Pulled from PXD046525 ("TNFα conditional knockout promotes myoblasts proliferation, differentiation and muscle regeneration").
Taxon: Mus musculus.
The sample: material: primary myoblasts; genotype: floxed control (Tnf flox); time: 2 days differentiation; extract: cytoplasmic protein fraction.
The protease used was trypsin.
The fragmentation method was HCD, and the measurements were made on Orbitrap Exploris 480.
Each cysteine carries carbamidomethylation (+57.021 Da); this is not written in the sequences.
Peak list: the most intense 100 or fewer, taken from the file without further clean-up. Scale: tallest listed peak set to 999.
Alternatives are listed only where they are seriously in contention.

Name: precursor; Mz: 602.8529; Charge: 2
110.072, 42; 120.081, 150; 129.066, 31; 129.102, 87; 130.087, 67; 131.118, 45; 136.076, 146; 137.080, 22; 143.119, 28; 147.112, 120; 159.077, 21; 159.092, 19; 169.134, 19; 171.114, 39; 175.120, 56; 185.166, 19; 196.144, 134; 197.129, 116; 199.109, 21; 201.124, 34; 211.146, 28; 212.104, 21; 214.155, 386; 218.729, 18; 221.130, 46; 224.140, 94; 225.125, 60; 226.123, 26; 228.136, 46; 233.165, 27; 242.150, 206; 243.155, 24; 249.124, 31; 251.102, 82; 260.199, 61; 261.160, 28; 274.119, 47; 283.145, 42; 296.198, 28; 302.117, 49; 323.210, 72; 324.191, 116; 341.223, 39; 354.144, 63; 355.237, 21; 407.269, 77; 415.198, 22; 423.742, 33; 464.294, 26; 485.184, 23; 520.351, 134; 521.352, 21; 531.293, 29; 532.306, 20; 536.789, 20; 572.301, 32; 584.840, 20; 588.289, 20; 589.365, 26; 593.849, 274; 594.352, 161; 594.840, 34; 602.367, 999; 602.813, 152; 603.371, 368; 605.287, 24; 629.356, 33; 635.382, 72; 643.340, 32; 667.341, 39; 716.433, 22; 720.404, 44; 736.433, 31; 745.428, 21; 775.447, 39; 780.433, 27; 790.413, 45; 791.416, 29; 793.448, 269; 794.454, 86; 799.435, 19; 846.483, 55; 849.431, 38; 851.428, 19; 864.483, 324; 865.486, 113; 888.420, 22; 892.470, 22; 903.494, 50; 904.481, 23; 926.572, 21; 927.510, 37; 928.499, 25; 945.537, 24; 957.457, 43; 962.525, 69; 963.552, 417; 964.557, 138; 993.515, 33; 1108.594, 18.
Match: QIVAGTN(deam)LFIK
Confidence: 99%
Modified residues: deamidation on N7
Monoisotopic mass: 1203.6863 Da
Error: +4.1 ppm
Source protein: Cystatin-B (Cstb, Q62426)
Position in protein: 46-56
Protein's organism: Mus musculus
Neutral mass: 1203.691 Da
Explained peaks:
963.552: y9
214.155: a2
864.483: y8
593.849: precursor-H2O++
793.448: y7
242.150: b2
594.352: precursor-H2O++ M+1
120.081: immonium F
964.557: y9 M+1
520.351: y4
147.112: y1
324.191: b3-NH3
865.486: y8 M+1
224.140: b2-H2O
129.102: y1-H2O
794.454: y7 M+1
407.269: y3
323.210: b3-H2O
635.382: y5
130.087: y1-NH3
260.199: y2
225.125: b2-NH3
846.483: y8-H2O
228.136: internal-VAG
341.223: b3
171.114: internal-VA
667.341: b7-H2O
775.447: y7-H2O
927.510: b9-H2O
423.742: y8-H2O++
736.433: y6
129.066: internal-AG
261.160: internal-LF
143.119: internal-VA-CO
233.165: internal-LF-CO
780.433: b8-H2O
945.537: y9-H2O
243.155: b2 M+1
159.077: internal-GT
521.352: y4 M+1